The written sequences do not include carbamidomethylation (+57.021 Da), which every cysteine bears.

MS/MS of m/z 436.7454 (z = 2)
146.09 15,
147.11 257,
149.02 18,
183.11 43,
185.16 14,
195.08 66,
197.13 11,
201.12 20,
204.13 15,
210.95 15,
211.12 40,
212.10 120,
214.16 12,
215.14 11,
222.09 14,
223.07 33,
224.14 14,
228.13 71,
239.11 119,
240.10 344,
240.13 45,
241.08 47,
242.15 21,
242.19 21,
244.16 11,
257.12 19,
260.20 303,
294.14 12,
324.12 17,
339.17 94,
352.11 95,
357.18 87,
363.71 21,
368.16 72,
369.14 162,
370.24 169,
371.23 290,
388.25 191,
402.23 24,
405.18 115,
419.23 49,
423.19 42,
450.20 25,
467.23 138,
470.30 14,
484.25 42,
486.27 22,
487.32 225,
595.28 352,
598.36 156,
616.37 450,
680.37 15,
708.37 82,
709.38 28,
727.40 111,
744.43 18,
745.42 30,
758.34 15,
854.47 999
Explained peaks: y1 +K at 147.11, y2 +L at 260.20, y3 +Q at 388.25, y4 +V at 487.32, y4++ at 244.16, y5 +E at 616.37, y6 +Q at 744.43, b2 +QQ at 257.12, y2-H2O at 242.19, y3-H2O at 370.24, y3-NH3 at 371.23, y4-NH3 at 470.30, y5-H2O at 598.36, y6-NH3 at 727.40, y6-H2O++ at 363.71, b2-H2O at 239.11, b2-NH3 at 240.10, b3-H2O at 368.16, b3-NH3 at 369.14, b4-H2O at 467.23, b5-H2O at 595.28, b6-H2O at 708.37, int. QL-CO at 214.16, int. VQ at 228.13, int. QL at 242.15, int. QEV-H2O at 339.17, int. QEV at 357.18
Matches:
  QQEVQLK | confident, 99%
Modified residues: none
Formula: C37H65N11O13
Theoretical neutral mass: 871.4763 Da
Precursor mass error: -0.1 ppm
Bonds covered: 6 of 6
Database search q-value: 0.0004
Protein match: Gamma-taxilin (Txlng, Q8BHN1)
Protein positions: 345-351
Taxon: Mus musculus
Stretches of unproven order: none

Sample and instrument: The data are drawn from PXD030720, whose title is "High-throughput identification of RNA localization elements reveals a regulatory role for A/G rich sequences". The sample originates from Mus musculus. Experimental condition: material: RNA pull-down eluate from differentiated neuronal cell lysate; extract: desthiobiotinylated RNA affinity purification. The digesting enzyme was trypsin. Instrument used: Q Exactive HF. These are deconvoluted peaks, so an ion of higher charge, the precursor included, can appear at its 1+ m/z.